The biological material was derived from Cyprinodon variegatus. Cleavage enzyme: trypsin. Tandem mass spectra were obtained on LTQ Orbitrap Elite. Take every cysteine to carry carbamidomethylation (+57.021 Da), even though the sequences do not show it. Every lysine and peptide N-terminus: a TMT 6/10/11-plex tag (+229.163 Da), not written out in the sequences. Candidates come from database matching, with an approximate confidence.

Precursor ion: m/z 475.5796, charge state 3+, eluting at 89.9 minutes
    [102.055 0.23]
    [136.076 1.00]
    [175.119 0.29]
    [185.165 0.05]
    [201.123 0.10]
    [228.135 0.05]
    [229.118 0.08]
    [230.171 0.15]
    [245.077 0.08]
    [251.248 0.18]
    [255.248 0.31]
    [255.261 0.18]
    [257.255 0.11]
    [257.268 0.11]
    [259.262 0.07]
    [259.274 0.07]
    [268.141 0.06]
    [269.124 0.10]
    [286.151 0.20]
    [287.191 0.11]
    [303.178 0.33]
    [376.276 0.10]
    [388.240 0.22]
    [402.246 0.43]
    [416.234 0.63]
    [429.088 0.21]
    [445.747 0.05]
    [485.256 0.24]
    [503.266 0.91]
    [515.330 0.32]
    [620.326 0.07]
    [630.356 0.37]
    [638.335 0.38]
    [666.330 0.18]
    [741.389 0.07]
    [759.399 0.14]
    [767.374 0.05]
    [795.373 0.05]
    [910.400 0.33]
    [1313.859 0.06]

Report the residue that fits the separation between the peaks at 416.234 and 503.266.
The spacing of 87.032 matches serine (S), whose residue mass is 87.032.

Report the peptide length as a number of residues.
It contains 10 residues.

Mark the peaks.
175.12: y1, 303.18: y2, 402.25: y3, 515.33: y4, 630.36: y5, 759.40: y6, 287.19: b1, 416.23: b2, 503.27: b3, 666.33: b4, 795.37: b5, 910.40: b6, 286.15: y2-NH3, 741.39: y6-H2O, 485.26: b3-H2O, 388.24: a2, 638.34: a4, 767.37: a5, 201.12: int. DL-CO, 228.14: int. VQ, 229.12: int. DL, 245.08: int. ED, 102.06: Imm-E, 136.08: Imm-Y, 230.17: whole tag

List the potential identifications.
1. GESYEDLVQR	99%

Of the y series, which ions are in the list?
y1, y2, y3, y4, y5 and y6.

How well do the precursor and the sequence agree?
The m/z should be 475.5788 in theory, so the error is +1.7 ppm.